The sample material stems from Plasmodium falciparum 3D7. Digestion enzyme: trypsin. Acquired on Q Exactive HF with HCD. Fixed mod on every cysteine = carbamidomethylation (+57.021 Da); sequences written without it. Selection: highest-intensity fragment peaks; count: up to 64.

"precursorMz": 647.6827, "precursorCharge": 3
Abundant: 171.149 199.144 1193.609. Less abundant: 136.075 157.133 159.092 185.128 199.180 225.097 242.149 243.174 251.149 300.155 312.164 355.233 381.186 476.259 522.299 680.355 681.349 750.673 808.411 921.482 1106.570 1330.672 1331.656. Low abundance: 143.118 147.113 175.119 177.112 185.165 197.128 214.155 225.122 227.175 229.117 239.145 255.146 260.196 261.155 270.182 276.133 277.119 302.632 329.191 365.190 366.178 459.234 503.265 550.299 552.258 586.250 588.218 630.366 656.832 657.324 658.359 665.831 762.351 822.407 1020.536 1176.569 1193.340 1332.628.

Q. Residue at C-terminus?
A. Residue: arginine (R).

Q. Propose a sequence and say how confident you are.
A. VVAIDLHSGQIQGFFGPR
Certainty: 99%

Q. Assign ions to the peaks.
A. 175.119: y1, 329.191: y3, 476.259: y4, 312.164: y5^2, 680.355: y6, 808.411: y7, 921.482: y8, 1106.570: y10, 1193.609: y11, 1330.672: y12, 665.831: y12^2, 199.144: b2, 270.182: b3, 1020.536: b10, 255.146: y2-17, 459.234: y4-17, 1176.569: y11-17, 656.832: y12-18^2, 657.324: y12-17^2, 171.149: a2, 157.133: int AI-28, 185.128: int AI, 214.155: int QI-28, 225.097: int HS, 229.117: int ID, 242.149: int QI, 251.149: int LH, 300.155: int AID, 366.178: int DLH

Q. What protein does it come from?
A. ribose-phosphate diphosphokinase (PF3D7_1325100, Q8IE67), residues 238 to 255.

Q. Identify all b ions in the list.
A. b2, b3 and b10.

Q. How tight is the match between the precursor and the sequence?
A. A theoretical m/z of 647.6829 puts the error at -0.3 ppm.